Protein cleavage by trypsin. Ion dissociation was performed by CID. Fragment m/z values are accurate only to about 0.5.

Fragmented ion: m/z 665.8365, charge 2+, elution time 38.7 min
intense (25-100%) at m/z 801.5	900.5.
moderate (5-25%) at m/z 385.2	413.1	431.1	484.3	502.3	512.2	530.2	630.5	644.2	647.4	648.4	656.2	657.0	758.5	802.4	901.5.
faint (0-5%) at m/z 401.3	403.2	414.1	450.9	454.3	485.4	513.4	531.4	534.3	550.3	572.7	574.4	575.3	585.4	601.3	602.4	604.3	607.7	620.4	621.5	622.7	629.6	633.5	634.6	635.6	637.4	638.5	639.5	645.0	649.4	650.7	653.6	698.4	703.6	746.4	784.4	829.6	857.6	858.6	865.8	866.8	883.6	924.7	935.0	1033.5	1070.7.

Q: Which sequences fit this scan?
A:
1) APEGFMITAHTR, 90%

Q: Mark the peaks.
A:
y3 413.1
y3 isotope 414.1
b5 502.3
y5 585.4
y11++ 630.5
precursor-H2O++ 657.0
y6 698.4
b9-H2O 900.5
b9-H2O isotope 901.5

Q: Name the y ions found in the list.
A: y3, y5, y6 and y11.

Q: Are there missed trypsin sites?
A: Zero.

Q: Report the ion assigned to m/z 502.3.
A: m/z 502.3 is due to b5, that is, the first 5 residues (APEGF), charge 1+.

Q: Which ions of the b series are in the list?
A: b5.